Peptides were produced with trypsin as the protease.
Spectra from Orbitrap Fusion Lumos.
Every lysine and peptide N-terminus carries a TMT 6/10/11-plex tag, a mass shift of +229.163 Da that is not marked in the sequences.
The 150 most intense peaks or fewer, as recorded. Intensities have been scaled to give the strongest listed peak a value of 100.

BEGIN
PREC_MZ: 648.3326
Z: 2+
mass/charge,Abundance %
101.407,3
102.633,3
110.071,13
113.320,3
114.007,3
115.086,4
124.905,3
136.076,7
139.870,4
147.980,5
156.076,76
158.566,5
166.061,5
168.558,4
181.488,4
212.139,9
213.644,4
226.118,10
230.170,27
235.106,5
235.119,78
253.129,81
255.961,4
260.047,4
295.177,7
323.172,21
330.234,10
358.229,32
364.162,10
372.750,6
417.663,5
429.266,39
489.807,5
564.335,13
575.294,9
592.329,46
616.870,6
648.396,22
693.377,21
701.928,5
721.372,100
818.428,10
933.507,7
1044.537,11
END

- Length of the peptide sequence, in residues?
  The peptide has 9 residues.

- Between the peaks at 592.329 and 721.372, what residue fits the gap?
  The distance between the peaks is 129.043, which fits the residue mass of glutamate (E), 129.043.

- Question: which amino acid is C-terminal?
  Histidine (H).

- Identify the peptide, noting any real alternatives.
  QAYEPPQPH
Reliability: confident, 99%

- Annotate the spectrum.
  [(110.07, "imm(H)"), (136.08, "imm(Y)"), (156.08, "y1"), (226.12, "internal-PQ"), (230.17, "cleaved tag"), (235.11, "internal-AY"), (235.12, "y2-H2O"), (253.13, "y2"), (323.17, "internal-PPQ"), (330.23, "a1"), (358.23, "b1"), (364.16, "y3-NH3"), (429.27, "b2"), (564.34, "a3"), (575.29, "y5"), (592.33, "b3"), (693.38, "a4"), (721.37, "b4"), (818.43, "b5")]

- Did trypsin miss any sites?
  No missed sites.

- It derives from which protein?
  Thyroid hormone receptor interactor 6 (TRIP6, A0A8C0YVX9), residues 121 to 129.

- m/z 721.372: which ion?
  Ion: b4. m/z: 721.372. Corresponds to the first 4 residues (QAYE), charge 1+.